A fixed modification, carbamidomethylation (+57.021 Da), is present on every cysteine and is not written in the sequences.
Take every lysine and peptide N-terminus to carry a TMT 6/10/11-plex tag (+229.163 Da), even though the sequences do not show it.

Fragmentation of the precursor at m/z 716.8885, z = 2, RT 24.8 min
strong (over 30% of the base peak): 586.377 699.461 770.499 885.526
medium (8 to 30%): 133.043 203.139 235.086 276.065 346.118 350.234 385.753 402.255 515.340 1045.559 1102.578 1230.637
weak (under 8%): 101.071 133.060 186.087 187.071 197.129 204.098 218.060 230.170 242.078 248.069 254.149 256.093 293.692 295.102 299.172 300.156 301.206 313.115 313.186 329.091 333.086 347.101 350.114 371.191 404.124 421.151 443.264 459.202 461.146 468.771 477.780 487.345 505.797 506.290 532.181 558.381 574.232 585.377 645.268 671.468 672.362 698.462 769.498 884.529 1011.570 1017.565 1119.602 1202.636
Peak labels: y2 = 203.14 | b1 = 301.21 | b2 = 402.26 | b3 = 515.34 | b4 = 586.38 | b5 = 699.46 | b6 = 770.50 | b7 = 885.53 | b8 = 1045.56 | b9 = 1102.58 | b10 = 1230.64 | y3-18 = 313.19 | y4-17 = 371.19 | y6-18 = 645.27 | a3 = 487.35 | a4 = 558.38 | a5 = 671.47 | a8 = 1017.57 | a10 = 1202.64 | int(GQ) = 186.09 | int(AD) = 187.07 | int(CG) = 218.06 | int(DC-28) = 248.07 | int(DC) = 276.07 | int(GQL) = 299.17 | int(IAD) = 300.16 | int(DCG) = 333.09 | int(CGQ) = 346.12 | int(ADC) = 347.10 | int(ADCG) = 404.12 | int(CGQL) = 459.20 | int(DCGQ) = 461.15 | Imm-Q = 101.07 | Imm-C(cam) = 133.04 | whole tag = 230.17
Peptide: ATIAIADCGQLA, very high
Modifications: only the fixed ones; Elemental formula: C58[13C]4H106N15[15N]O20S; Mass error: +2.1 ppm; Explained intensity: 80%; Cleavages seen: 10 of 11; Taxon: Chlamydomonas reinhardtii; Order taken from the database: L11-A12

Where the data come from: Sample: Chlamydomonas reinhardtii. The study examines extracellular vesicles released by the green microalga Chlamydomonas reinhardtii at different growth stages and under nitrogen depletion. EV proteomes were compared across logarithmic growth, nitrogen depletion and plateau (stationary) stage cultures, each in triplicate. Experimental condition: material: extracellular vesicles from culture medium. The peptides come from proteins digested with trypsin. The instrument was Orbitrap Fusion, and the fragmentation method was HCD.